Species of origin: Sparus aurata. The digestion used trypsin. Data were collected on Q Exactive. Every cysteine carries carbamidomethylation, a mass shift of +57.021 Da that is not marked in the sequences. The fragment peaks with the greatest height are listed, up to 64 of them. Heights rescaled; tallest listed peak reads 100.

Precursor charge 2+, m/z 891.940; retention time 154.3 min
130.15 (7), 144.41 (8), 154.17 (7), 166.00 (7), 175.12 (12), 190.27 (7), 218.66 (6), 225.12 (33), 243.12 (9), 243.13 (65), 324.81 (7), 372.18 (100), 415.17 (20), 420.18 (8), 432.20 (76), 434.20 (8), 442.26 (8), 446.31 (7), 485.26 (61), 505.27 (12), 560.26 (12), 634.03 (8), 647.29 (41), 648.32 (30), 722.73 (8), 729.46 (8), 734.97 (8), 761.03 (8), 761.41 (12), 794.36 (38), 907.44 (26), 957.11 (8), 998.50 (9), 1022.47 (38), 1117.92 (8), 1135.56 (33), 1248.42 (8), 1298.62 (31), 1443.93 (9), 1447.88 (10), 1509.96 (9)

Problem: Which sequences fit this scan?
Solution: (ac)-SLELYLDLFSQPCR
Probability correct: 99%
Other possibilities: none close

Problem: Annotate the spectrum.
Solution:
175.12  y1
225.12  b2-18
243.13  b2
372.18  b3
415.17  y3-17
432.20  y3
485.26  b4
505.27  int. LYLD
560.26  y4
647.29  y5
648.32  b5
761.41  b6
794.36  y6
907.44  y7
1022.47  y8
1135.56  y9
1298.62  y10

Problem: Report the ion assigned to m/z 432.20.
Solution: m/z 432.20 is labelled y3, which refers to the last 3 residues (PCR), charge 1+.

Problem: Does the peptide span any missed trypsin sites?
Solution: Zero missed sites.

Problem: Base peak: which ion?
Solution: m/z 372.18 represents b3, namely the first 3 residues (SLE), charge 1+.

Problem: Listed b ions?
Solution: b2, b3, b4, b5 and b6.